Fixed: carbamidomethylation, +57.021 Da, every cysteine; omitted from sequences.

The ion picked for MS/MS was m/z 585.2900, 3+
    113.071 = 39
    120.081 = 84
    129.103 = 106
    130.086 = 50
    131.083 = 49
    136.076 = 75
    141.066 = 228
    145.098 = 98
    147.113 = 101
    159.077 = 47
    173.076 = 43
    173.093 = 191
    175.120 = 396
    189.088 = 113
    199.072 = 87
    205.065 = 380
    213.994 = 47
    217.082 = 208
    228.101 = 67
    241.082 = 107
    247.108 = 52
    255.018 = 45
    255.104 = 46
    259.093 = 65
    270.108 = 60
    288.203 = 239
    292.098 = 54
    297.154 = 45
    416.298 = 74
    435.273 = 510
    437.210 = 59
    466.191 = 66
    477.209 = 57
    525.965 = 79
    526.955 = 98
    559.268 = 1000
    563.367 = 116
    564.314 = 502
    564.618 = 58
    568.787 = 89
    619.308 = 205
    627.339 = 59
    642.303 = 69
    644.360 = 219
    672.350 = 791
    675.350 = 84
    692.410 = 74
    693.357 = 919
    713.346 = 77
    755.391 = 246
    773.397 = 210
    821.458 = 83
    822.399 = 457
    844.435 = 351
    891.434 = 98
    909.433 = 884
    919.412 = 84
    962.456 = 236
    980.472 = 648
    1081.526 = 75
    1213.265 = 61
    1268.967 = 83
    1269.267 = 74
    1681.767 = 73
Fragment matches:
F immonium	120.081
int(AS-CO)	131.083
int(AS-H2O)	141.066
int(TA-CO)	145.098
int(AS)	159.077
int(TA)	173.093
y1+	175.120
int(SE-CO)	189.088
int(SE-H2O)	199.072
int(SE)	217.082
int(EE-H2O)	241.082
int(EE)	259.093
y2+	288.203
y3+	435.273
y4+	564.314
y5-H2O+	675.350
y5+	693.357
y6+	822.399
y7+	909.433
y8-H2O+	962.456
y8+	980.472
y9+	1081.526
Putative peptide: [Acetyl]-KMGSNLTASEEEFLR
How sure: 0.90
Elemental formula: C74H120N20O27S; Mass error: +7.4 ppm; Source protein: Beta-catenin-interacting protein 1 (CTNNBIP1, Q9NSA3); Precursor neutral mass: 1752.848 Da; Stretches of unproven order: K1-L6

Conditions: Source species: Homo sapiens. Proteolysis was carried out with trypsin. The fragments were produced by HCD.